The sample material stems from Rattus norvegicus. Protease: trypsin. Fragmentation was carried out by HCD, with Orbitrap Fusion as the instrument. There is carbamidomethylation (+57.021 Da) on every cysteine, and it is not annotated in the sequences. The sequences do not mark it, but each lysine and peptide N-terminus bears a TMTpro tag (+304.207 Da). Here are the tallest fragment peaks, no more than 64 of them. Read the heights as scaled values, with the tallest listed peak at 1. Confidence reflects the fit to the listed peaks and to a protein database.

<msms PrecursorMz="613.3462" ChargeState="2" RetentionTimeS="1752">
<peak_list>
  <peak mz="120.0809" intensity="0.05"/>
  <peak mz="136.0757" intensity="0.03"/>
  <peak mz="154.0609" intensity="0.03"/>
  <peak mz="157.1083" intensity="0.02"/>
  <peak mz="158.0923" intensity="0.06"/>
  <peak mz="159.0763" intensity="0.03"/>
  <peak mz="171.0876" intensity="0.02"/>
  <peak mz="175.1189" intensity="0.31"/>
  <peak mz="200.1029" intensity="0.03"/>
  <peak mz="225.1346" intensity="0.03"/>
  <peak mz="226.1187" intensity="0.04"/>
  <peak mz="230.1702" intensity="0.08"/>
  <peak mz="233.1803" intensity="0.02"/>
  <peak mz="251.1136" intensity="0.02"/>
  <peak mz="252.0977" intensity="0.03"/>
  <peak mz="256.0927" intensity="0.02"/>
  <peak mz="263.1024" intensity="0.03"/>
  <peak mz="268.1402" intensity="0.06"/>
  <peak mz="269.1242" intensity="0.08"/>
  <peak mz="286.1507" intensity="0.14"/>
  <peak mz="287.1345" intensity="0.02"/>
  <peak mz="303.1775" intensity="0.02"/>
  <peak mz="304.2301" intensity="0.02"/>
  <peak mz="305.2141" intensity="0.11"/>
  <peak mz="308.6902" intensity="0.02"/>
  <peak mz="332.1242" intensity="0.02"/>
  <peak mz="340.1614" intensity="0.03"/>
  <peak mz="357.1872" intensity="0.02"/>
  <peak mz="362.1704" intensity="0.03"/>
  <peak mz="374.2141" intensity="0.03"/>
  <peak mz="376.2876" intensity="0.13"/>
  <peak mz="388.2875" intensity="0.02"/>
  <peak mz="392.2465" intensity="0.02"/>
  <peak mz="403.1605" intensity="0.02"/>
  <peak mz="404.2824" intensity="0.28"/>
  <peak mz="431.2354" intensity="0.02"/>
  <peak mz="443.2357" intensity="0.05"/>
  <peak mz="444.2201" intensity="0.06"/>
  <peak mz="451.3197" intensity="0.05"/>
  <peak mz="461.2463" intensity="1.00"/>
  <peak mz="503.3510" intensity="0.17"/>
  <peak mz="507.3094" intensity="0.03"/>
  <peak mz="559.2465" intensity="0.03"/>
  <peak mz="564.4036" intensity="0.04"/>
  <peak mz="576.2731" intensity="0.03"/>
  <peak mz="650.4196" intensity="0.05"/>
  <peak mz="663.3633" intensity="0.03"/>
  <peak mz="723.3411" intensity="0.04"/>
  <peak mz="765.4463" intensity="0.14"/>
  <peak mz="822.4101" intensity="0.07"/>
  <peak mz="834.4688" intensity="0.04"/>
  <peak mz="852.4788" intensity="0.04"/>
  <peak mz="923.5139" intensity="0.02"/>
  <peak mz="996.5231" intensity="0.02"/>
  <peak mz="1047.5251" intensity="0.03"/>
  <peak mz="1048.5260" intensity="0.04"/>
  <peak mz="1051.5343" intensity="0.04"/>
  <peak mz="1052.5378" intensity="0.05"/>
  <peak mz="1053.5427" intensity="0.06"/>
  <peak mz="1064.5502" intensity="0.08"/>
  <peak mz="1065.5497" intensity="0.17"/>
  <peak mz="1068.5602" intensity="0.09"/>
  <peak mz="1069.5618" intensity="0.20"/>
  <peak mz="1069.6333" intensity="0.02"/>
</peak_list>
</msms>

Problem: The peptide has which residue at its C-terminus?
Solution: That is arginine (R).

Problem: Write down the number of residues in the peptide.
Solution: 8 residues long.

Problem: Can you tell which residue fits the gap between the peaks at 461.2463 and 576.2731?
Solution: The spacing comes out at 115.0268. That corresponds to aspartate (D), residue mass 115.0269.

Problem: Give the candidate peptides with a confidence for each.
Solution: VVFDSAQR
Confidence: almost certain
Competing matches: none

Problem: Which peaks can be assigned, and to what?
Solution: Imm-F (120.0809); y1-H2O+ (157.1083); y1-NH3+ (158.0923); SA internal (159.0763); y1+ (175.1189); AQ internal (200.1029); FD internal (263.1024); SAQ-H2O internal (269.1242); y2-NH3+ (286.1507); SAQ internal (287.1345); y2+ (303.1775); tag ion (305.2141); y3-NH3+ (357.1872); y6++ (362.1704); y3+ (374.2141); a1+ (376.2876); b1+ (404.2824); y4-H2O+ (443.2357); y4-NH3+ (444.2201); y4+ (461.2463); b2+ (503.3510); y5-NH3+ (559.2465); y5+ (576.2731); b3+ (650.4196); y6+ (723.3411); b4+ (765.4463); y7+ (822.4101); b5-H2O+ (834.4688); b5+ (852.4788); b6+ (923.5139)

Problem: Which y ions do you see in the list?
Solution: y1, y2, y3, y4, y5, y6 and y7.